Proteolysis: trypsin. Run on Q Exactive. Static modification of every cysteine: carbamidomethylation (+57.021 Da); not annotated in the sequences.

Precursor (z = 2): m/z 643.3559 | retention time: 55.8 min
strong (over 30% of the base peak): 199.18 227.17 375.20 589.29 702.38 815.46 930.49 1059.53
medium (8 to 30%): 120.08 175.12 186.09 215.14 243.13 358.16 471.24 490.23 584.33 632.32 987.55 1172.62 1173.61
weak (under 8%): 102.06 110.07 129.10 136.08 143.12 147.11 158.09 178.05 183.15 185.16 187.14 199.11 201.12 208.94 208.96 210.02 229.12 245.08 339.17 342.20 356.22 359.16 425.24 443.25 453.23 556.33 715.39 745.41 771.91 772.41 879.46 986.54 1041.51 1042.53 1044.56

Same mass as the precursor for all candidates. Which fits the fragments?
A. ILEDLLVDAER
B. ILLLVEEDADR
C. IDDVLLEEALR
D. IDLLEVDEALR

A fits best. Counting the matched b and y ions gives 13 for A, 4 for B, 3 for C and 6 for D.

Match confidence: confident, 99%
Marked peaks: imm. E 102.06 | y1-NH3 158.09 | y1 175.12 | a2 199.18 | int(DL-CO) 201.12 | int(LE-CO) 215.14 | b2 227.17 | int(DL) 229.12 | int(LE) 243.13 | int(ED) 245.08 | int(DLL) 342.20 | b3 356.22 | int(LED) 358.16 | y3 375.20 | b4-H2O 453.23 | b4 471.24 | y4 490.23 | b5 584.33 | y5 589.29 | y6 702.38 | y7 815.46 | y8 930.49 | y9-H2O 1041.51 | y9 1059.53 | y10 1172.62